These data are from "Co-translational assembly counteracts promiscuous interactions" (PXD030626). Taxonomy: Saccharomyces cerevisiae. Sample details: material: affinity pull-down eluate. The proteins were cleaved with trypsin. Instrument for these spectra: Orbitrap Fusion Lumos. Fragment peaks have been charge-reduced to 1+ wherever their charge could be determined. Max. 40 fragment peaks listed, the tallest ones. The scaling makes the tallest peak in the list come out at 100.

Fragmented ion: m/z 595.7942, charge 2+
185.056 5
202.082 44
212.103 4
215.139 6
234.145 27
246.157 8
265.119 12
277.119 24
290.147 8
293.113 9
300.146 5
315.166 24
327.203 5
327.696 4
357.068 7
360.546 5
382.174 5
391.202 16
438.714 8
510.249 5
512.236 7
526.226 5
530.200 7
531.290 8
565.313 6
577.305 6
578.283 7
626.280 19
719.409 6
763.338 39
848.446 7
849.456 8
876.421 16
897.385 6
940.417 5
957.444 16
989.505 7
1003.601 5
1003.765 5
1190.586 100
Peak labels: 1190.586 [prec], 202.082 [b2], 763.338 [y6], 234.145 [y2], 315.166 [b3], 626.280 [y5], 876.421 [y7], 957.444 [b8], 438.714 [y7²⁺], 530.200 [HNYD internal], 512.236 [y4], 989.505 [y8], 565.313 [b5], 940.417 [b8-NH3], 185.056 [b2-NH3], 382.174 [y6²⁺]
Interpretation: SNLIHNYDSK
Posterior probability: 0.99
PTMs: none; Molecular formula: C51H79N15O18; Calculated monoisotopic mass: 1189.5728 Da; Bond coverage: 6 of 9; Source protein: Mediator of RNA polymerase II transcription subunit 14 (RGR1, P19263); Residues: 398-407; Taxon: Saccharomyces cerevisiae; Neutral mass: 1189.574 Da; Stretches of unproven order: S1-N2, Y7-D8, S9-K10